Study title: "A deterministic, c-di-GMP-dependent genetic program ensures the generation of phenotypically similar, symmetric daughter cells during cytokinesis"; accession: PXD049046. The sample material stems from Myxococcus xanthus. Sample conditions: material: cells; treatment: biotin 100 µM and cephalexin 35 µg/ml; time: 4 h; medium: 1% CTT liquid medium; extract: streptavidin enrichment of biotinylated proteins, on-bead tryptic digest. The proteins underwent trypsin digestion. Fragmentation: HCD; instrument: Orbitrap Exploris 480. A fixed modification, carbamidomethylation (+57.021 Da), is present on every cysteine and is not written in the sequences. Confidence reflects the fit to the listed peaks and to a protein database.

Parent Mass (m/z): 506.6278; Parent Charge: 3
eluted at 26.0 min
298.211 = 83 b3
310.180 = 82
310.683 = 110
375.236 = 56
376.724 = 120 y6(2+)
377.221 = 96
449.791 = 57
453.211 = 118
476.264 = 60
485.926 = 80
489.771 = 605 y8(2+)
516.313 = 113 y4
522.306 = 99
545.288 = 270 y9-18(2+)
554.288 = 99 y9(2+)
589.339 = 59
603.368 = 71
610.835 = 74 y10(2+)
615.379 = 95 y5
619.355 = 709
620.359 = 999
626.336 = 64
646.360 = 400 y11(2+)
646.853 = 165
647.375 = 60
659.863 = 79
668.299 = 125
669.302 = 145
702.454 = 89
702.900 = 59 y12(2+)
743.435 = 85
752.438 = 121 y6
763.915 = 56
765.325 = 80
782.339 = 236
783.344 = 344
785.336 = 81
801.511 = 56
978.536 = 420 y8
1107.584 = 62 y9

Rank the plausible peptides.
LLALEPEHVVLER, confident, 99%
Looks chimeric with: HSLDTNNIPFLSR (3+), giving y3 375.236, b4 453.211, y4 522.306, y5 619.355, b6 668.299, b7 782.339